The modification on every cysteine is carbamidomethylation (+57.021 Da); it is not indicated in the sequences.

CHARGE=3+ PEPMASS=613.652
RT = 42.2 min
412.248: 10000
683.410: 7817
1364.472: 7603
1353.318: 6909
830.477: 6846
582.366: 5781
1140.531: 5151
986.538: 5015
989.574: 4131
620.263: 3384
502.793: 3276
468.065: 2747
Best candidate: QAYEQFEIFTGLPAPK, probability 0.90
Calculated mass: 1837.9251 Da | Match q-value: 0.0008 | Neutral mass: 1837.934 Da
What each peak is:
412.248: 10000 (y4+)
683.410: 7817 (y7+)
1364.472: 7603 (unknown)
1353.318: 6909 (unknown)
830.477: 6846 (y8+)
582.366: 5781 (y6+)
1140.531: 5151 (unknown)
986.538: 5015 (unknown)
989.574: 4131 (unknown)
620.263: 3384 (b5+)
502.793: 3276 (unknown)
468.065: 2747 (unknown)

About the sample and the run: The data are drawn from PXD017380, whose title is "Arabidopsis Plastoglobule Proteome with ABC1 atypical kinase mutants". Origin (species): Arabidopsis thaliana. Cleavage enzyme: trypsin. The data come from Q Exactive.